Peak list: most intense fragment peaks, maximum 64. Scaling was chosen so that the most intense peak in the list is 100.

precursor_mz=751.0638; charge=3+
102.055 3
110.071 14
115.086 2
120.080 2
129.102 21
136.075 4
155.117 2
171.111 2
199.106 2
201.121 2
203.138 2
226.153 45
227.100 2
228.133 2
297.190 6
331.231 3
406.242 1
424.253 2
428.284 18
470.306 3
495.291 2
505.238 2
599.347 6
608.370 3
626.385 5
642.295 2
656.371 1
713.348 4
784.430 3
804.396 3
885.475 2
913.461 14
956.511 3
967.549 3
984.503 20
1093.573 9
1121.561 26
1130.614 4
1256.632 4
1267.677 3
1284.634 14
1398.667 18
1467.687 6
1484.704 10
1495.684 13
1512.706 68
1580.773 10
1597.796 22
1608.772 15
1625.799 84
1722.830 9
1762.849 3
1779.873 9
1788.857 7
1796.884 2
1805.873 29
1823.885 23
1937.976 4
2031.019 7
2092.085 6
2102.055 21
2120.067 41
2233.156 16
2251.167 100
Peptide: RSLLEGQEAHYNNLPTPKAI [firm, 99%]
Mods: none
Theoretical neutral mass: 2250.1757 Da
Share of listed intensity explained: 88%
Bond coverage: 16 of 19
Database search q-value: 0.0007
Organism: Mus musculus
Order taken from the database: R1-L4
Assignments: {"2251.167": "prec", "1625.799": "b_14", "1512.706": "b_13", "226.153": "internal PK", "2120.067": "b_19", "1805.873": "b_16-H2O", "1121.561": "b_10", "1823.885": "b_16", "1597.796": "a_14", "2102.055": "b_19-H2O", "984.503": "b_9", "428.284": "y_4", "1398.667": "b_12", "1608.772": "b_14-NH3", "1284.634": "b_11", "110.071": "imm. H", "913.461": "b_8", "1495.684": "b_13-NH3", "1484.704": "a_13", "1093.573": "a_10", "1722.830": "b_15", "2031.019": "b_18-H2O", "599.347": "b_5", "2092.085": "a_19", "297.190": "internal PKA", "626.385": "y_6", "1256.632": "a_11", "1130.614": "y_10", "136.075": "imm. Y", "1267.677": "y_11", "608.370": "y_6-H2O", "784.430": "b_7", "331.231": "y_3", "956.511": "a_9", "967.549": "y_9", "102.055": "imm. E", "804.396": "b_14-H2O++", "470.306": "b_4", "199.106": "internal PT", "201.121": "internal SL", "505.238": "internal YNNL", "495.291": "internal PTPKA", "171.111": "internal PT-CO", "885.475": "a_8", "203.138": "y_2", "228.133": "internal NL", "424.253": "internal PTPK", "656.371": "b_6"}

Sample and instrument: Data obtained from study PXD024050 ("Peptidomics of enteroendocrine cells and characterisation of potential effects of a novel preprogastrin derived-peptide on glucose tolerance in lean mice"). The biological material was derived from Mus musculus. Note that the peptides were measured with no protease digestion. The instrument was Q Exactive.